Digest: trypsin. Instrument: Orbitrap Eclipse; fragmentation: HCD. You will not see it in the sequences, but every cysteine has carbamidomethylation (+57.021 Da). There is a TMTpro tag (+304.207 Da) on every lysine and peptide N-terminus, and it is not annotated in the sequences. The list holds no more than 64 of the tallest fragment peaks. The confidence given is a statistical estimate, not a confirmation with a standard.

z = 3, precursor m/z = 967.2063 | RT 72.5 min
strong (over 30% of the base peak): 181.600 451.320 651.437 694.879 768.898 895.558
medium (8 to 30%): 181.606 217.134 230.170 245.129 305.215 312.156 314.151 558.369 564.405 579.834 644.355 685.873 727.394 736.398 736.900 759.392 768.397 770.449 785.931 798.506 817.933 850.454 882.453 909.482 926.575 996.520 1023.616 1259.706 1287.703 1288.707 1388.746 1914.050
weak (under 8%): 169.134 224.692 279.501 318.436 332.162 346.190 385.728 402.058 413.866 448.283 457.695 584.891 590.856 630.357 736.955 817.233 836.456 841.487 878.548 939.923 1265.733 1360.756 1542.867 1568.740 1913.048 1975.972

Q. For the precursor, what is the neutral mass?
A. First m/z − 1.00728, then × 3: 2898.597 Da.

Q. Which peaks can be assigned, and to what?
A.
  451.320 y1
  564.405 y2
  651.437 y3
  798.506 y4
  895.558 y5
  448.283 y5++
  1023.616 y7
  1265.733 y9
  558.369 b2
  770.449 b4
  385.728 b4++
  841.487 b5
  579.834 b8++
  1287.703 b9
  644.355 b9++
  1388.746 b10
  694.879 b10++
  768.397 b11++
  817.933 b12++
  882.453 b13++
  685.873 b10-H2O++
  759.392 b11-H2O++
  1259.706 a9
  1360.756 a10
  217.134 internal PF-CO
  245.129 internal PF
  314.151 internal PFS-H2O
  332.162 internal PFS
  305.215 tag ion
  768.898 b11++ iso1

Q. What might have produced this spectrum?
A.
- PRPDAIFGETM(+15.99)VELGAPFSLK, 0.99

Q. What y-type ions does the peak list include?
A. y1, y2, y3, y4, y5, y7 and y9.

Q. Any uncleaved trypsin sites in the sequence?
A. No missed sites.